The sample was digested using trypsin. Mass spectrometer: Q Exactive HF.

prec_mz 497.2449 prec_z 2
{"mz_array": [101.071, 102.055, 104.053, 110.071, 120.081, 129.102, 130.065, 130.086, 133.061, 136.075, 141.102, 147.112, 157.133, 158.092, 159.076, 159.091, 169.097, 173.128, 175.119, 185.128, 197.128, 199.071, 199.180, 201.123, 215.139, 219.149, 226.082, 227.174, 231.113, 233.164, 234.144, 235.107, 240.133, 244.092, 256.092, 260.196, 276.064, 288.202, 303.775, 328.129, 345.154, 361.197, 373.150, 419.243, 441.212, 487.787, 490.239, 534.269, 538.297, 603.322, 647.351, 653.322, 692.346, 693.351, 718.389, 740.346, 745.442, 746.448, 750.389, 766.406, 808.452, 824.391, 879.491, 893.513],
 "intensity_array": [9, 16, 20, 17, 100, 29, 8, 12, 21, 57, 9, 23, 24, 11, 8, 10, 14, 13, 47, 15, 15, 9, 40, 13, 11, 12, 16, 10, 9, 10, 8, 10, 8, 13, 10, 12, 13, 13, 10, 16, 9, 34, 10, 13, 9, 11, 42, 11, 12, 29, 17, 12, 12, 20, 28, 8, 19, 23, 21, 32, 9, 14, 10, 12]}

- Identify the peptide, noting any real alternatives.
  1) ENFLEWR (prob. 99%)

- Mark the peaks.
  102.055 -> a1 | 120.081 -> immonium F | 158.092 -> y1-NH3 | 159.091 -> immonium W | 175.119 -> y1 | 226.082 -> b2-H2O | 244.092 -> b2 | 361.197 -> y2 | 373.150 -> b3-H2O | 490.239 -> y3 | 603.322 -> y4 | 750.389 -> y5